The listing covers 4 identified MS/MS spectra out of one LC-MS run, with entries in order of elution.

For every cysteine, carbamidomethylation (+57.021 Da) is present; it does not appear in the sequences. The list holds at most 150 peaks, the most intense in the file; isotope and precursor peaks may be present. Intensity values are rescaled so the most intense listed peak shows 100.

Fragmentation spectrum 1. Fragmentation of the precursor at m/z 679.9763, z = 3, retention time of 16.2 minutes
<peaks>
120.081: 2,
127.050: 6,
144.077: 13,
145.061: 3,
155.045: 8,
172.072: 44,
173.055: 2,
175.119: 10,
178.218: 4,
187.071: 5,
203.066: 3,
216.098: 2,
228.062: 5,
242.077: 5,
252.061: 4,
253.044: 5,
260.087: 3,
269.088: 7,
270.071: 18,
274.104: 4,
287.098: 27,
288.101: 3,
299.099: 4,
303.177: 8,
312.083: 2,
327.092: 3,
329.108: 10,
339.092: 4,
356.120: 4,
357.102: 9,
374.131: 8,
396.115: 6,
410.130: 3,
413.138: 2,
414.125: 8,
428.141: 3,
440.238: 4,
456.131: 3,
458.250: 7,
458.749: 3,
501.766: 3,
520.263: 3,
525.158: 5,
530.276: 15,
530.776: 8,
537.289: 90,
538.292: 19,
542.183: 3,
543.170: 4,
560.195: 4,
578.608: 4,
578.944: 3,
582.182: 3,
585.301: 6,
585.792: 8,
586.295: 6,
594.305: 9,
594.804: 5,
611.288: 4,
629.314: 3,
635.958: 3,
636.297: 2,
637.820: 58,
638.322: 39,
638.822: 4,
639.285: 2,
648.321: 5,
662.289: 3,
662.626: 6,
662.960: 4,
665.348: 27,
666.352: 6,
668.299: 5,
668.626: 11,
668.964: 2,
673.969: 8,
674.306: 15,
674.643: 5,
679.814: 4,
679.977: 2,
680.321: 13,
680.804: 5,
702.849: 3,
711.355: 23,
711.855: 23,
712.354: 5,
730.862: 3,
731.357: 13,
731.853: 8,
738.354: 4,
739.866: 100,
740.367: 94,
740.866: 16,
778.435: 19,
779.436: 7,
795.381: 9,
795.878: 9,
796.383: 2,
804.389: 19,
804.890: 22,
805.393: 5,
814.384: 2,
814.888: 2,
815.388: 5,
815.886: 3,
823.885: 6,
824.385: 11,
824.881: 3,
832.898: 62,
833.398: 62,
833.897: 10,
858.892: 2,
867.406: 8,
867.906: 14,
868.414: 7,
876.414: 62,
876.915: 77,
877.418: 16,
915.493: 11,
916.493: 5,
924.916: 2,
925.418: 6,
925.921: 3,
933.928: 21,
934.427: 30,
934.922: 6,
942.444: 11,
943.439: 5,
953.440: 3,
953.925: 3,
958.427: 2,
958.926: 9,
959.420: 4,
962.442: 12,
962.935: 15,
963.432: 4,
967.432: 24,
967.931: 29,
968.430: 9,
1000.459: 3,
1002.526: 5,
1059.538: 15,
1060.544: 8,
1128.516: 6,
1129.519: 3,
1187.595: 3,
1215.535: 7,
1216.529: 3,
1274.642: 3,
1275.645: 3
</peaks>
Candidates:
1. NGDSGEGFSQGSHLQPHQR	0.99
Precursor error: +1.1 ppm; Matched intensity: 85%
Peak identities:
* 120.081 = immonium F
* 127.050 = internal SG-H2O
* 144.077 = a2
* 145.061 = internal SG
* 155.045 = b2-NH3
* 172.072 = b2
* 173.055 = internal GD
* 175.119 = y1
* 187.071 = internal GE
* 203.066 = internal DS
* 216.098 = internal SQ
* 242.077 = internal GDS-H2O
* 260.087 = internal GDS
* 269.088 = b3-H2O
* 270.071 = b3-NH3
* 274.104 = internal SGE
* 287.098 = b3
* 288.101 = b3 iso1
* 303.177 = y2
* 356.120 = b4-H2O
* 357.102 = b4-NH3
* 374.131 = b4
* 413.138 = b5-H2O
* 414.125 = b5-NH3
* 440.238 = y3
* 458.250 = y7++
* 458.749 = y7++ iso1
* 501.766 = y8++
* 520.263 = y4-NH3
* 530.276 = y9++
* 530.776 = y9++ iso1
* 537.289 = y4
* 538.292 = y4 iso1
* 542.183 = b6-H2O
* 543.170 = b6-NH3
* 560.195 = b6
* 585.301 = y10-H2O++
* 585.792 = y10-NH3++
* 586.295 = y10-NH3++ iso1
* 594.305 = y10++
* 594.804 = y10++ iso1
* 629.314 = y11-NH3++
* 637.820 = y11++
* 638.322 = y11++ iso1
* 638.822 = y11++ iso2
* 648.321 = y5-NH3
* 665.348 = y5
* 666.352 = y5 iso1
* 673.969 = precursor-H2O+++
* 674.306 = precursor-NH3+++
* 674.643 = precursor-NH3+++ iso1
* 679.977 = precursor+++
* 702.849 = y12-NH3++
* 711.355 = y12++
* 711.855 = y12++ iso1
* 712.354 = y12++ iso2
* 730.862 = y13-H2O++
* 731.357 = y13-NH3++
* 731.853 = y13-NH3++ iso1
* 739.866 = y13++
* 740.367 = y13++ iso1
* 740.866 = y13++ iso2
* 778.435 = y6
* 779.436 = y6 iso1
* 795.381 = y14-H2O++
* 795.878 = y14-H2O++ iso1
* 796.383 = y14-H2O++ iso2
* 804.389 = y14++
* 804.890 = y14++ iso1
* 805.393 = y14++ iso2
* 823.885 = y15-H2O++
* 824.385 = y15-NH3++
* 824.881 = y15-NH3++ iso1
* 832.898 = y15++
* 833.398 = y15++ iso1
* 833.897 = y15++ iso2
* 867.406 = y16-H2O++
* 867.906 = y16-NH3++
* 868.414 = y16-NH3++ iso1
* 876.414 = y16++
* 876.915 = y16++ iso1
* 877.418 = y16++ iso2
* 915.493 = y7
* 916.493 = y7 iso1
* 924.916 = y17-H2O++
* 925.418 = y17-NH3++
* 925.921 = y17-NH3++ iso1
* 933.928 = y17++
* 934.427 = y17++ iso1
* 934.922 = y17++ iso2
* 953.440 = y18-H2O++
* 953.925 = y18-NH3++
* 962.442 = y18++
* 962.935 = y18++ iso1
* 963.432 = y18++ iso2
* 1002.526 = y8
* 1059.538 = y9
* 1060.544 = y9 iso1
* 1187.595 = y10
* 1274.642 = y11
* 1275.645 = y11 iso1

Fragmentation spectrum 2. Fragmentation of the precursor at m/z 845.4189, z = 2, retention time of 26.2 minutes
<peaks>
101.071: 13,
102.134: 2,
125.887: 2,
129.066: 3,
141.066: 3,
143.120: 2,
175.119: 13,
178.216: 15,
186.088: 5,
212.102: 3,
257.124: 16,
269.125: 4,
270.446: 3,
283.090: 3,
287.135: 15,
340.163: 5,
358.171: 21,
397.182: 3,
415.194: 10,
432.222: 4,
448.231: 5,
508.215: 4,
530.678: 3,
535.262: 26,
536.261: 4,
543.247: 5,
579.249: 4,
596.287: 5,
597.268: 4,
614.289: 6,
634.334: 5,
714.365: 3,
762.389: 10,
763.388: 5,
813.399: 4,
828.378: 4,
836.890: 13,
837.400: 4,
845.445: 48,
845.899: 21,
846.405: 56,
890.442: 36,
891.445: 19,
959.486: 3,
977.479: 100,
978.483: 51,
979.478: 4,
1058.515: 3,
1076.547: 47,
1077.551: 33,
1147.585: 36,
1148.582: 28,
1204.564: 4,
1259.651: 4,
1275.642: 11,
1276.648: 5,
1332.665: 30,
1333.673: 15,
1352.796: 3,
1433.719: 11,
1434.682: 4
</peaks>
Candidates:
1. AGQTGQAVSGAQVSSWR	0.99
Precursor error: +0.1 ppm; Matched intensity: 73%
Peak identities:
* 101.071 = a2
* 129.066 = b2
* 175.119 = y1
* 186.088 = internal GQ
* 257.124 = b3
* 269.125 = internal GQT-H2O
* 287.135 = internal GQT
* 340.163 = b4-H2O
* 358.171 = b4
* 397.182 = b5-H2O
* 415.194 = b5
* 448.231 = y3
* 535.262 = y4
* 536.261 = y4 iso1
* 543.247 = b6
* 597.268 = b7-NH3
* 614.289 = b7
* 634.334 = y5
* 762.389 = y6
* 763.388 = y6 iso1
* 890.442 = y8
* 891.445 = y8 iso1
* 977.479 = y9
* 978.483 = y9 iso1
* 979.478 = y9 iso2
* 1076.547 = y10
* 1077.551 = y10 iso1
* 1147.585 = y11
* 1148.582 = y11 iso1
* 1275.642 = y12
* 1276.648 = y12 iso1
* 1332.665 = y13
* 1333.673 = y13 iso1
* 1433.719 = y14

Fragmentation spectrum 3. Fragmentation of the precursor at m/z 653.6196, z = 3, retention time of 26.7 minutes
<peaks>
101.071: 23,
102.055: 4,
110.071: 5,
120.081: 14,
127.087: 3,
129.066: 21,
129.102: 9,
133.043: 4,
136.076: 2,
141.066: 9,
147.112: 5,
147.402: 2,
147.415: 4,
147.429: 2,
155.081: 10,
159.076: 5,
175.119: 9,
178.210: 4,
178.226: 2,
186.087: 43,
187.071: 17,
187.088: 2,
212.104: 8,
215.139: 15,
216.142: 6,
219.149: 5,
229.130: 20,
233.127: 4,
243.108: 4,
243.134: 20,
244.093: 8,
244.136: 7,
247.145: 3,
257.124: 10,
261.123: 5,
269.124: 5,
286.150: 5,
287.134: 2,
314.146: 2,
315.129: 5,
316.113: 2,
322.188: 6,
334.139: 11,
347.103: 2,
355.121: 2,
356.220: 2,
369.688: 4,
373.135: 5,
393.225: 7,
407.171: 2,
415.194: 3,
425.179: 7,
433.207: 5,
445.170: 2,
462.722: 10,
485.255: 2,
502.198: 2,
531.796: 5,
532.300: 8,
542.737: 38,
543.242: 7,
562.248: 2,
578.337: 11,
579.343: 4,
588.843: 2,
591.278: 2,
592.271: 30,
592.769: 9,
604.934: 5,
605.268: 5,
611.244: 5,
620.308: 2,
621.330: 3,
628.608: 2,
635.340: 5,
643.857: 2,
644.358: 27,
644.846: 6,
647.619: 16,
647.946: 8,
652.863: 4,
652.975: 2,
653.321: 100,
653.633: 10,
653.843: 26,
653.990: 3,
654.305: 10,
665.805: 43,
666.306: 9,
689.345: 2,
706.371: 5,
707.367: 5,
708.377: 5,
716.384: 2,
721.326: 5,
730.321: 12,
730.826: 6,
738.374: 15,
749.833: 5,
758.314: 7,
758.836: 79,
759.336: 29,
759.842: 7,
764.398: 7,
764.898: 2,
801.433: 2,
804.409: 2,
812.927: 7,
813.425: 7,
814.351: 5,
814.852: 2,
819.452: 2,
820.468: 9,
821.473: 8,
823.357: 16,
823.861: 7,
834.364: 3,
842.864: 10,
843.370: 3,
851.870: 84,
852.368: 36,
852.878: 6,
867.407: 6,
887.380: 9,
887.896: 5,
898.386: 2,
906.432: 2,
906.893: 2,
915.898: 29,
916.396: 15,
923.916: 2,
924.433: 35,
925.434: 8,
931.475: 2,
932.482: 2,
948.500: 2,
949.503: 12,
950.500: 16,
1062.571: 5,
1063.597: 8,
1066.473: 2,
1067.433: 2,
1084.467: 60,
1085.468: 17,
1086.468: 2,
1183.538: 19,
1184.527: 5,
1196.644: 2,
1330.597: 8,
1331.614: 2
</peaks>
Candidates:
1. GAGAGEGEFVCGECGKAFR	0.99
Precursor error: -2.1 ppm; Matched intensity: 66%
Peak identities:
* 101.071 = a2
* 102.055 = immonium E
* 120.081 = immonium F
* 129.066 = b2
* 133.043 = immonium C(cam)
* 159.076 = internal GE-CO
* 175.119 = y1
* 186.087 = b3
* 187.071 = internal GE
* 187.088 = b3 iso1
* 219.149 = internal FV-CO
* 229.130 = a4
* 244.093 = internal GEG
* 247.145 = internal FV
* 257.124 = b4
* 286.150 = a5
* 314.146 = b5
* 315.129 = internal GAGE
* 316.113 = internal EGE
* 322.188 = y2
* 334.139 = internal GEF
* 347.103 = internal CGE
* 369.688 = y6++
* 373.135 = internal GEGE
* 393.225 = y3
* 407.171 = internal FVC
* 425.179 = b6-H2O
* 433.207 = internal GEFV
* 462.722 = y8++
* 542.737 = y9++
* 543.242 = y9++ iso1
* 578.337 = y5
* 579.343 = y5 iso1
* 592.271 = y10++
* 592.769 = y10++ iso1
* 611.244 = b8-H2O
* 647.619 = precursor-H2O+++
* 647.946 = precursor-H2O+++ iso1
* 665.805 = y11++
* 666.306 = y11++ iso1
* 730.321 = y12++
* 730.826 = y12++ iso1
* 738.374 = y6
* 749.833 = y13-H2O++
* 758.314 = b9-H2O
* 758.836 = y13++
* 759.336 = y13++ iso1
* 759.842 = y13++ iso2
* 814.351 = y14-H2O++
* 814.852 = y14-H2O++ iso1
* 823.357 = y14++
* 823.861 = y14++ iso1
* 842.864 = y15-H2O++
* 843.370 = y15-H2O++ iso1
* 851.870 = y15++
* 852.368 = y15++ iso1
* 852.878 = y15++ iso2
* 867.407 = y7
* 887.380 = y16++
* 887.896 = y16++ iso1
* 906.432 = y8-H2O
* 906.893 = y17-H2O++
* 915.898 = y17++
* 916.396 = y17++ iso1
* 924.433 = y8
* 925.434 = y8 iso1
* 1067.433 = y9-NH3
* 1084.467 = y9
* 1085.468 = y9 iso1
* 1086.468 = y9 iso2
* 1183.538 = y10
* 1184.527 = y10 iso1
* 1330.597 = y11
* 1331.614 = y11 iso1

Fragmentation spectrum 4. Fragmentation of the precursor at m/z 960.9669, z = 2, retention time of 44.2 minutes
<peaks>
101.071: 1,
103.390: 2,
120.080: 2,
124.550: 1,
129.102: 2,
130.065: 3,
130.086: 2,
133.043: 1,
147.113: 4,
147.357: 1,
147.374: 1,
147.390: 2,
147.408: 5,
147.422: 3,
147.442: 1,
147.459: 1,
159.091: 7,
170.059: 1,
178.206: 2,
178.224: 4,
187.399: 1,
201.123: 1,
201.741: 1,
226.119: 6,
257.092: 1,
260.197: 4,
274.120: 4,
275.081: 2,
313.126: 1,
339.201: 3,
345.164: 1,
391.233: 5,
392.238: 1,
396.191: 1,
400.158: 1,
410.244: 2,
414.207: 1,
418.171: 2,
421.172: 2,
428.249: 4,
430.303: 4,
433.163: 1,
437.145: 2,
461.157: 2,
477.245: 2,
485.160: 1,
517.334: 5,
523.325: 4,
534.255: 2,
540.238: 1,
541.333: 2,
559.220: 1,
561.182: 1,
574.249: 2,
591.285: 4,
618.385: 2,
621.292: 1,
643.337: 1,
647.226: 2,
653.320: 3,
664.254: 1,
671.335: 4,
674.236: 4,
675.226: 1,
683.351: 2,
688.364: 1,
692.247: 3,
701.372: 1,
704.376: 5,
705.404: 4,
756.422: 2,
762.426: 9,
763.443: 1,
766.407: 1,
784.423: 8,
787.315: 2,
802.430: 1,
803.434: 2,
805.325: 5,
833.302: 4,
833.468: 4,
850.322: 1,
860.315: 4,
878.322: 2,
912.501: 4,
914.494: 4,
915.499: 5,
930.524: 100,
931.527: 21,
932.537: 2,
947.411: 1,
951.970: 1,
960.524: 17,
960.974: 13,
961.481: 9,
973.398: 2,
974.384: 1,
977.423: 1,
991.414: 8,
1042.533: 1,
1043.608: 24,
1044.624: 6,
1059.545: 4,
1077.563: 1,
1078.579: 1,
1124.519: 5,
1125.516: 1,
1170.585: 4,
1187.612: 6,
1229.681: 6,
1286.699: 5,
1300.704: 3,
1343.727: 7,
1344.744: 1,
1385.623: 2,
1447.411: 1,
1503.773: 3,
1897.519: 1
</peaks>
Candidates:
1. WSGSCGGWLPAGSTSGLLK	0.99
Precursor error: -0.4 ppm; Matched intensity: 62%
Peak identities:
* 129.102 = y1-H2O
* 130.086 = y1-NH3
* 133.043 = immonium C(cam)
* 147.113 = y1
* 159.091 = immonium W
* 226.119 = internal PAG
* 260.197 = y2
* 274.120 = b2
* 275.081 = internal CGG
* 313.126 = b3-H2O
* 339.201 = internal LPAG
* 400.158 = b4-H2O
* 414.207 = internal GGWL
* 418.171 = b4
* 430.303 = y4
* 461.157 = internal CGGW
* 517.334 = y5
* 618.385 = y6
* 664.254 = a7
* 674.236 = b7-H2O
* 692.247 = b7
* 705.404 = y7
* 762.426 = y8
* 763.443 = y8 iso1
* 833.468 = y9
* 850.322 = a8
* 860.315 = b8-H2O
* 878.322 = b8
* 912.501 = y10-H2O
* 930.524 = y10
* 931.527 = y10 iso1
* 932.537 = y10 iso2
* 951.970 = precursor-H2O++
* 960.974 = precursor++
* 961.481 = precursor++ iso1
* 973.398 = b9-H2O
* 991.414 = b9
* 1043.608 = y11
* 1044.624 = y11 iso1
* 1229.681 = y12
* 1286.699 = y13
* 1343.727 = y14
* 1344.744 = y14 iso1
* 1503.773 = y15

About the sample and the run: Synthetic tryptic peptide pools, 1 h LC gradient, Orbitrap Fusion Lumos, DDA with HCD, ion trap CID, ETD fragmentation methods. Conditions of this sample: run type: standard; material: synthetic tryptic peptide pool. The fragmentation method was HCD. No biological sample was used; the peptides were synthesised.